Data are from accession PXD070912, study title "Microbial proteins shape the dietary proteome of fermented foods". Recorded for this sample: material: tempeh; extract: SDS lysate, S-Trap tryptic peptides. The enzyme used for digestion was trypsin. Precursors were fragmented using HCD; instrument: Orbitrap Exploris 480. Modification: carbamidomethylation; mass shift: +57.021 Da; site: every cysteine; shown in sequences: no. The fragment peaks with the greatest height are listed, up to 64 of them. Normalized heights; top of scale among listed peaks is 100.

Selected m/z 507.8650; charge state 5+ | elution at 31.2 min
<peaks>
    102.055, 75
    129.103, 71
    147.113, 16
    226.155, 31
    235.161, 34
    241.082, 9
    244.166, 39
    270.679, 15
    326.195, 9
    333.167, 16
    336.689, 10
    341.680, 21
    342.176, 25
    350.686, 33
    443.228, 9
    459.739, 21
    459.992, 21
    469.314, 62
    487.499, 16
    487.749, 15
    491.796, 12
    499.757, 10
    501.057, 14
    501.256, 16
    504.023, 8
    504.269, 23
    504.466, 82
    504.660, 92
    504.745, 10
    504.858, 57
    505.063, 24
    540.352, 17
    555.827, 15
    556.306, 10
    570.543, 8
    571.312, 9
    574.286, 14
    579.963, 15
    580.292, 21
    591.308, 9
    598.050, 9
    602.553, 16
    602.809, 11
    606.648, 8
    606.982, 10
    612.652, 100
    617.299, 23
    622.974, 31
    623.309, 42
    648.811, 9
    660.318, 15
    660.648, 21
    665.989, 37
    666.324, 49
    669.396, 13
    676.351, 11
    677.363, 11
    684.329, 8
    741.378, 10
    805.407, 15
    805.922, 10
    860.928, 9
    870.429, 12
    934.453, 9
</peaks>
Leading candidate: KEANKEPEKPKEEAEEEAPKPK (prob. 0.99)
Mass error: +0.9 ppm
Backbone bonds with an ion: 10 of 21
Observed mass: 2534.289 Da
Annotation: 102.055: imm. E | 129.103: y1-H2O | 147.113: y1 | 226.155: y2-H2O | 235.161: y4^2+ | 244.166: y2 | 270.679: y5^2+ | 326.195: y6-H2O^2+ | 341.680: b6-H2O^2+ | 342.176: b6-NH3^2+ | 350.686: b6^2+ | 443.228: b4 | 469.314: y4 | 499.757: y9^2+ | 504.269: prec-H2O^5+ | 504.466: prec-NH3^5+ | 540.352: y5 | 579.963: b15^3+ | 612.652: y16^3+ | 622.974: b16^3+ | 623.309: b16^3+ isotope | 665.989: b17^3+ | 666.324: b17^3+ isotope | 669.396: y6 | 741.378: y13^2+ | 860.928: b15-NH3^2+